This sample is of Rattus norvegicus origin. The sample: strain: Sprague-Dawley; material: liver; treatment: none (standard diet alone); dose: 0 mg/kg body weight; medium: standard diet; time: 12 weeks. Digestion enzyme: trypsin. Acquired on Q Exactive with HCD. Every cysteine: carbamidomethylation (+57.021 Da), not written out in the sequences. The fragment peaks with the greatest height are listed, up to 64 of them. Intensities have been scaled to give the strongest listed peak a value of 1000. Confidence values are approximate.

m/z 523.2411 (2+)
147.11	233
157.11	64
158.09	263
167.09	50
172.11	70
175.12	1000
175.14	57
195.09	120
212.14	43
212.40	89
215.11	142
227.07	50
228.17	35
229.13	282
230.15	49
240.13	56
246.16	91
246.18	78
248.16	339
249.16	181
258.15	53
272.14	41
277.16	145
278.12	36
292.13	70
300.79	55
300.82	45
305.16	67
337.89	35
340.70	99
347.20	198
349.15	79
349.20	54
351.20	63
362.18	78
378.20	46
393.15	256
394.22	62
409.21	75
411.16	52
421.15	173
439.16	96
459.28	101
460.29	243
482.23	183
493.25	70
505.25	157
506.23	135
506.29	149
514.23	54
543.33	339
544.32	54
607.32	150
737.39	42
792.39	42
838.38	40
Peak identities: 157.11: y1-H2O; 158.09: y1-NH3; 175.12: y1; 227.07: b2-H2O; 229.13: y2-NH3; 246.16: y2; 347.20: y3; 411.16: a4; 421.15: b4-H2O; 439.16: b4; 460.29: y4; 514.23: precursor-H2O^2+; 543.33: y5-CH4SO; 607.32: y5
Candidate peptides:
  EDGHM[+15.9949]ITAR [confident, 99%]
Formula: C41H68N14O16S | Theoretical neutral mass: 1044.4658 Da | Precursor error: +1.7 ppm | Protein match: Mitochondrial amidoxime reducing component 2 (Mtarc2, O88994) | Residues: 98-106 | Neutral mass: 1044.468 Da